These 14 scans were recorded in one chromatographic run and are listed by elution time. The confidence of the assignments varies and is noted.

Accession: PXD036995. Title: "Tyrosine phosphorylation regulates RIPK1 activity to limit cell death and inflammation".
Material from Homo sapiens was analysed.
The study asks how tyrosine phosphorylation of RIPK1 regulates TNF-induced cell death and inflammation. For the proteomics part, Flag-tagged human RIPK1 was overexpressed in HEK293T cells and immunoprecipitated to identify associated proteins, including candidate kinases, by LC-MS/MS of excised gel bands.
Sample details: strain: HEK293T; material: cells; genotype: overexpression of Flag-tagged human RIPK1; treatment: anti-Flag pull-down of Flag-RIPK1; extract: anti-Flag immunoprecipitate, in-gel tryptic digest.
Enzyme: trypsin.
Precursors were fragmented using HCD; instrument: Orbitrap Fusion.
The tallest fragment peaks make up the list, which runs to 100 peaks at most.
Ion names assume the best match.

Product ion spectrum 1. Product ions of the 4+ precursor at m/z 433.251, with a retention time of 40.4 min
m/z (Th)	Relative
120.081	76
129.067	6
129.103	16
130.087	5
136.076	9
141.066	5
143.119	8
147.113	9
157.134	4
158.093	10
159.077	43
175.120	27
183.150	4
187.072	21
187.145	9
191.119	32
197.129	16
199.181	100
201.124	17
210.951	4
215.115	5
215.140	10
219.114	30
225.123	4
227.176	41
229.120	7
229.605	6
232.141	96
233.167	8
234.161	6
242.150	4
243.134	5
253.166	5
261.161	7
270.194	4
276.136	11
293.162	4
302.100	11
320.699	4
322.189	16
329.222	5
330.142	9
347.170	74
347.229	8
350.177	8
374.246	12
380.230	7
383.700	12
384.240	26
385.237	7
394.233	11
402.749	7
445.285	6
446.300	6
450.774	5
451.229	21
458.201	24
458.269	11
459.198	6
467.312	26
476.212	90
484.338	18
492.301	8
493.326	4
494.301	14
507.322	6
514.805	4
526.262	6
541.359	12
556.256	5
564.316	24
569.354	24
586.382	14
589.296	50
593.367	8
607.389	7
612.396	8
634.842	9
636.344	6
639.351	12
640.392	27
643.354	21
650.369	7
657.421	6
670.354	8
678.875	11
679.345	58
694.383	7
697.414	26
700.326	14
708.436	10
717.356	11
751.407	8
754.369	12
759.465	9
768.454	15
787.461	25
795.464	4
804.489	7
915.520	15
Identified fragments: no ion series assigned
Candidates: unassigned

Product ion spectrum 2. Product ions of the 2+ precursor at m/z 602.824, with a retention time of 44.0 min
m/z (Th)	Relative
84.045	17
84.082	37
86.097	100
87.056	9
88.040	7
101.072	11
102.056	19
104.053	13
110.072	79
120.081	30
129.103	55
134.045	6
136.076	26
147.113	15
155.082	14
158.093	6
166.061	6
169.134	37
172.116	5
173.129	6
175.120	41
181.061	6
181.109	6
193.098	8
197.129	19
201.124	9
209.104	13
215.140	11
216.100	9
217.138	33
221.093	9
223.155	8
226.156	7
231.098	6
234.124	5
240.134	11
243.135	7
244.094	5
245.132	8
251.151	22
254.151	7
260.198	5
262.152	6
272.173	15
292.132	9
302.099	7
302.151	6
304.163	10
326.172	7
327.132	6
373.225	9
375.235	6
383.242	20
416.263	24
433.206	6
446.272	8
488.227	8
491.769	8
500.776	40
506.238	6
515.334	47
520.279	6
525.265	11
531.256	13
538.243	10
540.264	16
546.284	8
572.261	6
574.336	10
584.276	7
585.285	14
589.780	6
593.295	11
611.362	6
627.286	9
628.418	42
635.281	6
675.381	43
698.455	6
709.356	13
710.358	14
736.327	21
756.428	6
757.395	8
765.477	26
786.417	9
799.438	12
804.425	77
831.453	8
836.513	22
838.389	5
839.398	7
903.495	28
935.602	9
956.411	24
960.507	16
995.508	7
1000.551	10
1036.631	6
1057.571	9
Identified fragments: y(1) +K = 147.11 | y(2) +L = 260.20 | y(7) = 831.45 | y(8) +E = 960.51 | b(2) +ML = 245.13 | y(1)-H2O = 129.10 | a(2) = 217.14 | imm E-H2O = 84.05 | imm K-NH3 = 84.08 | imm L/I = 86.10 | imm N = 87.06 | imm E = 102.06 | imm M = 104.05
Candidates:
- MLEENTNILK	25%

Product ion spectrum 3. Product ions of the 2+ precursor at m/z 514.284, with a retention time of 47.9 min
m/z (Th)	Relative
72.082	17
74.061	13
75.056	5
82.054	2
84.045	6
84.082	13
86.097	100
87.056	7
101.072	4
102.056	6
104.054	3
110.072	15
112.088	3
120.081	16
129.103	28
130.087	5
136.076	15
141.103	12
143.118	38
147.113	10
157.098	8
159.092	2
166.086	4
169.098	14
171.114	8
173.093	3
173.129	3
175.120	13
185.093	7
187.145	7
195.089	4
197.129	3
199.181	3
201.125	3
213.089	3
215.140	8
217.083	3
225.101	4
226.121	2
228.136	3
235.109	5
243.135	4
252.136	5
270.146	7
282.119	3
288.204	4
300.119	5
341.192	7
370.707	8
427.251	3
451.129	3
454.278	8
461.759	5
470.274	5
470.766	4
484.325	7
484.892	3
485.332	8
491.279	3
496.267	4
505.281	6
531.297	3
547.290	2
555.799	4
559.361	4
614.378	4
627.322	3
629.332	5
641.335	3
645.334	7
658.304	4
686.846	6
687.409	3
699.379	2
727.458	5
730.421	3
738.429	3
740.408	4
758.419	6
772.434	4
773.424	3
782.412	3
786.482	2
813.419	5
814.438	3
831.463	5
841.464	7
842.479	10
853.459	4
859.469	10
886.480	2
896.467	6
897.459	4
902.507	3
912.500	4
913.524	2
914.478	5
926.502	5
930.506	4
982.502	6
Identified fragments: no ion series assigned
Candidates: no reliable match

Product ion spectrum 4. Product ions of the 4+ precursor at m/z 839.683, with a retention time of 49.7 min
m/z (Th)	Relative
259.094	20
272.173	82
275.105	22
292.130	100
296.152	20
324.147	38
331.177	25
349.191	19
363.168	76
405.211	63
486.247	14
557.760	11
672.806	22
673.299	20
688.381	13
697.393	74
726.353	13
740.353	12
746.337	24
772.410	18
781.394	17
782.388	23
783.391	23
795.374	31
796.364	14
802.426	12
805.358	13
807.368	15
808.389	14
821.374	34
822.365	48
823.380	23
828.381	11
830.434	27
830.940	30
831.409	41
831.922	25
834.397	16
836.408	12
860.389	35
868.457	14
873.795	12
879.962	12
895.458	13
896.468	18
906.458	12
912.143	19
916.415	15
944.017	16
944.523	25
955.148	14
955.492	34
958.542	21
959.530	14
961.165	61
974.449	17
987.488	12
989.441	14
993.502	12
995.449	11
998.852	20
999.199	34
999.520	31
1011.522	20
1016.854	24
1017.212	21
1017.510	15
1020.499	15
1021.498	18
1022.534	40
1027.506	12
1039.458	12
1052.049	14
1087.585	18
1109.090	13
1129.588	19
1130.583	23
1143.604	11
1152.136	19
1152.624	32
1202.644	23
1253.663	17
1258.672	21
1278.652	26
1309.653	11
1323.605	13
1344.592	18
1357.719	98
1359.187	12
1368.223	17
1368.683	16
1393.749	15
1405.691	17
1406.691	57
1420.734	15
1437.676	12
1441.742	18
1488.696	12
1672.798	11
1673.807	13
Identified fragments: no ion series assigned
Candidates: no reliable match

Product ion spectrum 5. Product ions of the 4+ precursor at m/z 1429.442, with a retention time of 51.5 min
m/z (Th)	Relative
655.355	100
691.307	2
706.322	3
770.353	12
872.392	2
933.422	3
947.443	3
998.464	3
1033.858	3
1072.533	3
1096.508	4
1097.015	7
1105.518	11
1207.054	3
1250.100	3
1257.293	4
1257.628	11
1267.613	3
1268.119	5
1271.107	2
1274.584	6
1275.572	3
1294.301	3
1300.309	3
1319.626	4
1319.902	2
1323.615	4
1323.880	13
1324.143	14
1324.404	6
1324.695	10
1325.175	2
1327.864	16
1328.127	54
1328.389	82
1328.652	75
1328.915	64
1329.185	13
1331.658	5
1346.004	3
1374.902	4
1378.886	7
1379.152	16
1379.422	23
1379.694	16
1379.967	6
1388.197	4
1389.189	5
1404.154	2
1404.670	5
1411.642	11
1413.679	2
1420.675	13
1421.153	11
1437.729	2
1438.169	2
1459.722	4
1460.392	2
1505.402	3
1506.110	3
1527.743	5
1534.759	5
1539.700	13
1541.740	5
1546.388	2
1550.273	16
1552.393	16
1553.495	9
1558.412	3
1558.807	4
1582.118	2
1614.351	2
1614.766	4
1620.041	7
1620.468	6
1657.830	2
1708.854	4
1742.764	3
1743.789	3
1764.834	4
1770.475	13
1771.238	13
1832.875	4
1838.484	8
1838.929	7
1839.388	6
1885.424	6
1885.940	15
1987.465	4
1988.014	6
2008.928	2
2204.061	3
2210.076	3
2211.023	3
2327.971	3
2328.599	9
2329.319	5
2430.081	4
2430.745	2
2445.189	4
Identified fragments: no ion series assigned
Candidates: unassigned

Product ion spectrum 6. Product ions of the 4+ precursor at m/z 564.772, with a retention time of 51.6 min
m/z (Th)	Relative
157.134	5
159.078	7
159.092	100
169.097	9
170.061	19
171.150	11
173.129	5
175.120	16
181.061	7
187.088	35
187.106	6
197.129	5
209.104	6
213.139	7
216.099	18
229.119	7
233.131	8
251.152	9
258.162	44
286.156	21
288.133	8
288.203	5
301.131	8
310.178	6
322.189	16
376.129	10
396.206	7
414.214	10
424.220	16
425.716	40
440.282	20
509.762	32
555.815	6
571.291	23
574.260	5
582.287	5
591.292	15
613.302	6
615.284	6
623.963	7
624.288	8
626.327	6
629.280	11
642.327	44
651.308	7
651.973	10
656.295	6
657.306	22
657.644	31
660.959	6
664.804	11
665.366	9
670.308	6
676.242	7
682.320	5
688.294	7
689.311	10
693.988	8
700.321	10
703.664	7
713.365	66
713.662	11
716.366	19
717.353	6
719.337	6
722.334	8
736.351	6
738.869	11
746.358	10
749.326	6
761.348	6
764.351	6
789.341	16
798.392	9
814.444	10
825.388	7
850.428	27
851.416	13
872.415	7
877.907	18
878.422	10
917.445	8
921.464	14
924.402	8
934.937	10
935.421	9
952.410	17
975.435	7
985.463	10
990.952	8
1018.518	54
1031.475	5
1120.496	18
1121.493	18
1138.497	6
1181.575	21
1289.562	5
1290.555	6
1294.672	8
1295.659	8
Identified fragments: no ion series assigned
Candidates: unknown

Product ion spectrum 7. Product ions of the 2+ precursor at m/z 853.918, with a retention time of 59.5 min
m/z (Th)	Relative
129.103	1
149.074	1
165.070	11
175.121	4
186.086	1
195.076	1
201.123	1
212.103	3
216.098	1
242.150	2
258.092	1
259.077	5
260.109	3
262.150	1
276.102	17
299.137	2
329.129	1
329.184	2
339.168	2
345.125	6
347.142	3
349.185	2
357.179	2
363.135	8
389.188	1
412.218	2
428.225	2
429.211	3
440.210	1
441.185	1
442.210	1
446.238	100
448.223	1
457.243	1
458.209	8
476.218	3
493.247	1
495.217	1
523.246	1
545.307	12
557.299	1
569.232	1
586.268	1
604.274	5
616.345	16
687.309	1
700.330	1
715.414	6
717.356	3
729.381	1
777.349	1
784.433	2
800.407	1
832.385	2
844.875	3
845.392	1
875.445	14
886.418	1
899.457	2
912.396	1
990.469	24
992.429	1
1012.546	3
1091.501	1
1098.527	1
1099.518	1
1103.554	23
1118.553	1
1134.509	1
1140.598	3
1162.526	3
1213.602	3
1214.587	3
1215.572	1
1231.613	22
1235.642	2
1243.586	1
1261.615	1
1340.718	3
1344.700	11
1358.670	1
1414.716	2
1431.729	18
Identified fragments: y(1) +R = 175.12 | y(2) +S = 262.15 | y(3) +S = 349.19 | y(4) +P = 446.24 | y(5) +V = 545.31 | y(6) +A = 616.35 | y(7) +V = 715.41 | y(8) +C[Carbamidomethyl] = 875.45 | y(9) +D = 990.47 | y(10) +L = 1103.55 | y(11) +Q = 1231.61 | y(12) +L = 1344.70 | y(13) +S = 1431.73 | b(2) +M[Oxidation]Q = 276.10 | b(3) +S = 363.14 | b(4) +L = 476.22 | b(5) +Q = 604.27 | b(6) +L = 717.36 | b(7) +D = 832.39 | b(8) +C[Carbamidomethyl] = 992.43 | b(9) +V = 1091.50 | b(10) +A = 1162.53 | b(11) +V = 1261.62 | b(12) +P = 1358.67 | y(4)-H2O = 428.23 | y(4)-NH3 = 429.21 | y(11)-H2O = 1213.60 | y(11)-NH3 = 1214.59 | y(13)-NH3 = 1414.72 | b(2)-CH4SO = 212.10 | b(2)-H2O = 258.09 | b(2)-NH3 = 259.08 | b(3)-CH4SO = 299.14 | b(3)-H2O = 345.13 | b(4)-CH4SO = 412.22 | b(4)-H2O = 458.21 | b(5)-H2O = 586.27 | b(6)-NH3 = 700.33 | b(10)-CH4SO = 1098.53 | b(11)-H2O = 1243.59 | a(4) = 448.22 | precursor-NH3(2+) = 845.39 | int(SL) = 201.12 | int(QS) = 216.10 | int(LQ) = 242.15 | int(C[Carbamidomethyl]V) = 260.11 | int(QSL) = 329.18 | int(QLD) = 357.18 | int(QSLQ) = 457.24
Candidates:
- M[Oxidation]QSLQLDC[Carbamidomethyl]VAVPSSR	99%
Modified residues: oxidation on M1 and carbamidomethylation on C8
Formula: C69H119N21O25S2
Bonds covered: 13 of 14

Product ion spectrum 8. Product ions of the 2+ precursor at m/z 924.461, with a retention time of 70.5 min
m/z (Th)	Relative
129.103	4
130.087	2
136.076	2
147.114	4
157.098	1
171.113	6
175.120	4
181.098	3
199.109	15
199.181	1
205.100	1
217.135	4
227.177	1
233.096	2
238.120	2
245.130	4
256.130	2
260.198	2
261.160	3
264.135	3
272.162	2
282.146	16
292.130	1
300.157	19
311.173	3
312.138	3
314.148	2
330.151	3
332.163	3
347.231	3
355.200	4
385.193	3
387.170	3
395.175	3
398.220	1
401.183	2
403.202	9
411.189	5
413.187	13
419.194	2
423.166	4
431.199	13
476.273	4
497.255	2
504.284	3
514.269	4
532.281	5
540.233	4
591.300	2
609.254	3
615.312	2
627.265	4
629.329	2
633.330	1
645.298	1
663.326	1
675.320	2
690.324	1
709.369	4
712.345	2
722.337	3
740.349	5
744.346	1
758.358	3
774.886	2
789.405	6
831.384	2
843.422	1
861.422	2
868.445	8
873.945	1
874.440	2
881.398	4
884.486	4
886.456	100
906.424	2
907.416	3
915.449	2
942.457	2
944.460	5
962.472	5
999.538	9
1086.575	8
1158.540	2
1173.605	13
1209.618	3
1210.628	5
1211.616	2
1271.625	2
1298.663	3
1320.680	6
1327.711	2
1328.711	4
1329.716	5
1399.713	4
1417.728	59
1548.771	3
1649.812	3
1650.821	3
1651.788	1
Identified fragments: no ion series assigned
Candidates: unassigned

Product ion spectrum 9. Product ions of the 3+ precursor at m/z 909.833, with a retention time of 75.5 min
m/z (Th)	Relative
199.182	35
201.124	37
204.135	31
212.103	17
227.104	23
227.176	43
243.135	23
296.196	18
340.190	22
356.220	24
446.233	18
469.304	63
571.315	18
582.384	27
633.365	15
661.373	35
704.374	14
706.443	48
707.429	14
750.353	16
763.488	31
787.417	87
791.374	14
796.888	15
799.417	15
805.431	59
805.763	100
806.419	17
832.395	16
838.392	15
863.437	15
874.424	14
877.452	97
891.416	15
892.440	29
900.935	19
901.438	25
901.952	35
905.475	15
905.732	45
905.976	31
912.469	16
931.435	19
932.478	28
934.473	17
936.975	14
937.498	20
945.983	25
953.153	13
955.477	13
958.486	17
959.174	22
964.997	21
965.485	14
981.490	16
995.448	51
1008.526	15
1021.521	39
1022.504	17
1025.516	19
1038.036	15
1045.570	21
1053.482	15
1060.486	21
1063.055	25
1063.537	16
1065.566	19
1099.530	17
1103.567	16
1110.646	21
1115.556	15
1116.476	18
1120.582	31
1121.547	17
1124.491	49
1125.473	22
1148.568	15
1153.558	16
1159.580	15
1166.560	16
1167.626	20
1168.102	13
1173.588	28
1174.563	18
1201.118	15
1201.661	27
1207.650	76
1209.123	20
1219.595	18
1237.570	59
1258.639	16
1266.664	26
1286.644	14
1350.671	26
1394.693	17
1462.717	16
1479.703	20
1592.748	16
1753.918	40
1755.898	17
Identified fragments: y(7) = 787.42 | y(9) +TH = 1025.52 | y(10) +Q = 1153.56 | y(11) +I = 1266.66 | y(15) = 1753.92 | y(15)(2+) = 877.45 | y(16)(2+) +H = 945.98 | y(17)(2+) +A = 981.49 | y(18)(2+) +L = 1038.04 | y(21)(2+) +PEL = 1207.65 | b(2) +IS = 201.12 | y(16)-H2O(2+) = 936.98 | b(3)-H2O = 296.20
Candidates:
- ISIPELLAHPYVQIQTHPVNQMAK	90%
Modified residues: none
Formula: C124H199N33O34S
Bonds covered: 10 of 23

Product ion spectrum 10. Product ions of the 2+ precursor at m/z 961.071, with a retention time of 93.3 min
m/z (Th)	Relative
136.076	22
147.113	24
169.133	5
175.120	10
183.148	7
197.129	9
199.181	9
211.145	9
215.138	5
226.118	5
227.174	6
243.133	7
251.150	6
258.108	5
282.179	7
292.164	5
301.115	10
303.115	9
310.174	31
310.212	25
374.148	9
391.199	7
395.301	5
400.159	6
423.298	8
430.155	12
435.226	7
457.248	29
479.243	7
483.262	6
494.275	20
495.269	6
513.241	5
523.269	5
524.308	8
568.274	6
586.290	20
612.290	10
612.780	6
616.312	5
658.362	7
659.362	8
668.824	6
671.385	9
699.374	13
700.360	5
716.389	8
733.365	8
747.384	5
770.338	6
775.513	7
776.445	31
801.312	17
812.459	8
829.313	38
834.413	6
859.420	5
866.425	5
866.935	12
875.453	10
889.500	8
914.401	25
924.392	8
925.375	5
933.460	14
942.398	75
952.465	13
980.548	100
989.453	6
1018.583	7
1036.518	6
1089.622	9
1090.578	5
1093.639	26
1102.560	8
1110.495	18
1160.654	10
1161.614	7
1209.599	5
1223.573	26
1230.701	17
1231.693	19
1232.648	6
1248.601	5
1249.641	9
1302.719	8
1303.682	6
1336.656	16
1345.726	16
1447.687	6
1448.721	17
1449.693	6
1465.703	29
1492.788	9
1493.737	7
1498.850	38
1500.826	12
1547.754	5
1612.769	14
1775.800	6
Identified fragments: y(1) +R = 175.12 | y(5) = 483.26 | y(8) +PPV = 776.45 | y(10) +EL = 1018.58 | y(11) +A = 1089.62 | y(12) +A = 1160.65 | y(13) +A = 1231.69 | y(14) +A = 1302.72 | y(16) +PV = 1498.85 | b(2) +LP = 211.15 | b(3) +V = 310.21 | b(4) +L = 423.30 | a(2) = 183.15 | a(4) = 395.30
Candidates:
- LPVLPVAAAAELPPVPGGPR	99%
Modified residues: none
Formula: C90H149N23O23
Bonds covered: 11 of 19

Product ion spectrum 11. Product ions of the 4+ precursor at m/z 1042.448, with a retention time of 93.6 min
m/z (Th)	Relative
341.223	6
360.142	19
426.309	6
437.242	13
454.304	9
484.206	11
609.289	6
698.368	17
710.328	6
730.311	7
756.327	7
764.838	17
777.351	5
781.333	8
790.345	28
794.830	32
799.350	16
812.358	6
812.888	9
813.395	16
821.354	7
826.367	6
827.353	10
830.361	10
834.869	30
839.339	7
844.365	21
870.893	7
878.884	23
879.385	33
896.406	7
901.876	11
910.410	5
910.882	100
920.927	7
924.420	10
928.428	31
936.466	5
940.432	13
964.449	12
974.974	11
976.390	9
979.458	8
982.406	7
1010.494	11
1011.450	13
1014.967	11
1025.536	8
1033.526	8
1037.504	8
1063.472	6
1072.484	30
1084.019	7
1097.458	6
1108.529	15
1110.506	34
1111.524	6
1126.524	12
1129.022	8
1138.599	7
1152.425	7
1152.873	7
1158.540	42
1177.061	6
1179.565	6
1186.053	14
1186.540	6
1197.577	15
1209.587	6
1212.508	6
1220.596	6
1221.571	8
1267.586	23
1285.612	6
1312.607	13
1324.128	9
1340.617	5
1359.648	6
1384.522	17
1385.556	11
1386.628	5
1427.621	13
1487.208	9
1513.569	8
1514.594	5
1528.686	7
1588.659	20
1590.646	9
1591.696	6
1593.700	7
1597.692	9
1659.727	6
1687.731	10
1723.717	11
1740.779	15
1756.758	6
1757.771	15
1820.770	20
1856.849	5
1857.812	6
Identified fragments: y(8) = 982.41 | y(9) +D = 1097.46 | y(12) +GDD = 1384.52 | y(13) +E = 1513.57 | y(15) +PL = 1723.72 | y(16) +P = 1820.77 | y(16)(2+) = 910.88 | y(17)(2+) +M = 976.39 | b(4) = 341.22 | b(5) +I = 454.30 | b(7) +DE = 698.37 | b(8) +D = 813.40 | b(9) +D = 928.43 | b(11) +PT = 1126.52 | b(12) +A = 1197.58 | b(13) +D = 1312.61 | b(14) +D = 1427.62 | b(15) +T = 1528.69 | b(18) +SAA = 1757.77 | b(19) +V = 1856.85 | y(16)-CH4SO(2+) = 878.88 | y(16)-H2O(2+) = 901.88 | b(9)-H2O = 910.41 | b(11)-H2O = 1108.53 | b(12)-H2O = 1179.57 | b(16)-H2O = 1597.69 | b(34)-NH3(2+) = 1756.76 | a(5) = 426.31 | int(TEE) = 360.14 | int(PPLE) = 437.24 | int(PPLEGD) = 609.29 | y(16)-CH4SO(2+) iso1 = 879.39
Candidates:
- LGLGIDEDDPTADDTSAAVTEEMPPLEGDDDTSRM[Oxidation]EEVD	99%
Modified residues: oxidation on M35
Formula: C168H264N42O77S2
Bonds covered: 19 of 38

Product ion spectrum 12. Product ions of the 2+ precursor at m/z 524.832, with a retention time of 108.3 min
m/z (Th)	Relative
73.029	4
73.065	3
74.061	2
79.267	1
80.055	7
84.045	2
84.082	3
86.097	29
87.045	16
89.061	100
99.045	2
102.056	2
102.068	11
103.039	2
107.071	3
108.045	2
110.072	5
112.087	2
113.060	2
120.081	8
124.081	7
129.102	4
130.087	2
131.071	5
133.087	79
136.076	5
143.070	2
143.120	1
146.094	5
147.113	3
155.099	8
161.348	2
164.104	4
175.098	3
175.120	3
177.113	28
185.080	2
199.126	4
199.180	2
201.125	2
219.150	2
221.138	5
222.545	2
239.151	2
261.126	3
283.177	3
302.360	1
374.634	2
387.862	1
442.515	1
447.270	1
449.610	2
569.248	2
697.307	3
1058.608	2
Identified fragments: no ion series assigned
Candidates: no confident match

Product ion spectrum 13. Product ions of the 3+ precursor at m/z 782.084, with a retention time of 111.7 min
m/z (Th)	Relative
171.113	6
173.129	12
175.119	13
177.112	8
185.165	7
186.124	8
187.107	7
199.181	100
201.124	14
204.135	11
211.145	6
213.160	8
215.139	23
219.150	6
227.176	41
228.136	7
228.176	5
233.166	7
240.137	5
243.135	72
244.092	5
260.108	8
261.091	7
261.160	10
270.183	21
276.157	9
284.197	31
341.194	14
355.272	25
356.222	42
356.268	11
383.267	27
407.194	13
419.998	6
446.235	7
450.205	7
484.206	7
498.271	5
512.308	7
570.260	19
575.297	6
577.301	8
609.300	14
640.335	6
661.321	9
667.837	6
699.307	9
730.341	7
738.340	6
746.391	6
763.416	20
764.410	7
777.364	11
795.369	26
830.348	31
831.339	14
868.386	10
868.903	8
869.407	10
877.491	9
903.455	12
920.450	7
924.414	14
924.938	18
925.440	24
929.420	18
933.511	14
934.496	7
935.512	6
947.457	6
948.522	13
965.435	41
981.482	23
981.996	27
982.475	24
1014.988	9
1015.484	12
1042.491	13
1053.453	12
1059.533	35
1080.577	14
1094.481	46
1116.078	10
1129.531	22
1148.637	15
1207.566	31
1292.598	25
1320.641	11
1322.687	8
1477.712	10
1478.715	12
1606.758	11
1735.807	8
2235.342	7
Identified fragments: y(2) +EK = 276.16 | y(3) +M = 407.19 | y(4) +Y = 570.26 | y(5) +E = 699.31 | y(6) +M = 830.35 | y(7) +V = 929.42 | y(8) +L = 1042.49 | y(9) +S = 1129.53 | y(10) +Y = 1292.60 | y(12) +GK = 1477.71 | y(13) +E = 1606.76 | y(14) +E = 1735.81 | y(15)(2+) +I = 924.94 | y(16)(2+) +I = 981.48 | y(18)(2+) +GV = 1059.53 | y(19)(2+) +L = 1116.08 | b(2) +LL = 227.18 | b(3) +G = 284.20 | b(4) +V = 383.27 | y(12)-H2O(2+) = 730.34 | y(13)-NH3(2+) = 795.37 | a(2) = 199.18 | a(4) = 355.27 | int(LGV) = 270.18 | int(IIE) = 356.22 | y(15)(2+) iso1 = 925.44 | y(12) iso1 = 1478.72
Candidates:
- LLGVIIEEGKYSLVMEYMEK	99%
Modified residues: none
Formula: C107H174N22O32S2
Bonds covered: 17 of 19

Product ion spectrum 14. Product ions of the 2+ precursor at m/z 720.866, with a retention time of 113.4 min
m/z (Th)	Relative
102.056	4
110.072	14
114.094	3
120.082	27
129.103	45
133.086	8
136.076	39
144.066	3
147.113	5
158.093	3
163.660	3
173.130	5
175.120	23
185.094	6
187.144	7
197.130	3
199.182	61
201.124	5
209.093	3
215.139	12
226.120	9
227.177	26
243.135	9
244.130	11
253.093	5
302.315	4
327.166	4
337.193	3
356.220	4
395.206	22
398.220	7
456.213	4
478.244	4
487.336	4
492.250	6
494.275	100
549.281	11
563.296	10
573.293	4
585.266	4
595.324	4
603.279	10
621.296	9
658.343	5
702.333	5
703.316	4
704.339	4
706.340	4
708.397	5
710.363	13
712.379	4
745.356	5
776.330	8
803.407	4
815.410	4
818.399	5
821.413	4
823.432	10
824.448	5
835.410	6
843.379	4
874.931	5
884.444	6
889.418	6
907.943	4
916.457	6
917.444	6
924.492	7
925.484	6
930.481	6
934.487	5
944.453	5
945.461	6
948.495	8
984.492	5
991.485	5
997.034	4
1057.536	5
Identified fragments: no ion series assigned
Candidates: no confident match